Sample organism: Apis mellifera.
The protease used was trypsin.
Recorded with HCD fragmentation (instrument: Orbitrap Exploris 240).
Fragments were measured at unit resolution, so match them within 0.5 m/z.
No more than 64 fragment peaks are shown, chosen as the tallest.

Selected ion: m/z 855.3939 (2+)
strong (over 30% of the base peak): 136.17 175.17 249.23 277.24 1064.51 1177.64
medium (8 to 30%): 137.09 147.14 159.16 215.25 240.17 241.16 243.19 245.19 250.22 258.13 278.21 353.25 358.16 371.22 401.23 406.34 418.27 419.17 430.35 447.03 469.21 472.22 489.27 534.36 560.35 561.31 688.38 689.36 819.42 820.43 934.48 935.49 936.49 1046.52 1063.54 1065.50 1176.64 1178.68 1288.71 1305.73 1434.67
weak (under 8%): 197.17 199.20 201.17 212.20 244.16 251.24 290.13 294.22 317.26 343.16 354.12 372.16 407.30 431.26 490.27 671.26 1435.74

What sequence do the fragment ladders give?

Charge 2+ and m/z 855.3939 put the neutral mass of the precursor at 1708.773 Da.

Beginning at water plus a proton (19.018), read the y ions from the C-terminus:
y1 175.17: +156.15 = R
y2 290.13: +114.96 = D
y3 418.27: +128.14 = K/Q
y4 489.27: +71.00 = A
y5 560.35: +71.08 = A
y6 688.38: +128.03 = K/Q
y7 819.42: +131.04 = M
y8 934.48: +115.06 = D
y9 1063.54: +129.06 = E
y10 1176.64: +113.10 = L/I
The whole peptide (MH+) lies 533.14 above the last y ion, matching an unread stretch

b series read N-terminus first; origin at a proton (1.007):
b2 277.24: +276.23 = a gap that could be E + F, or E + M(+15.99), or L/I + Y
b3 406.34: +129.10 = E
b4 534.36: +128.02 = K/Q

Putting the steps together: [276.23]E(K/Q)LEDM(K/Q)AA(K/Q)DR. This is not a full sequence. Leu and Ile weigh the same, so both are written L.

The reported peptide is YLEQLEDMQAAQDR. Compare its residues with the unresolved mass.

YL weighs 276.147, for the gap of 276.23.
Its calculated mass is 1708.773 Da, and the precursor gives 1708.773.

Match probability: 0.99
Ions assigned:
m/z 175.17: y1
m/z 249.23: a2
m/z 277.24: b2
m/z 290.13: y2
m/z 401.23: y3-NH3 or y7-H2O 2+
m/z 406.34: b3
m/z 418.27: y3
m/z 472.22: y4-NH3
m/z 489.27: y4
m/z 490.27: y4 isotope
m/z 534.36: b4
m/z 560.35: y5
m/z 671.26: y6-NH3
m/z 688.38: y6
m/z 819.42: y7
m/z 934.48: y8
m/z 1046.52: y9-NH3
m/z 1063.54: y9
m/z 1176.64: y10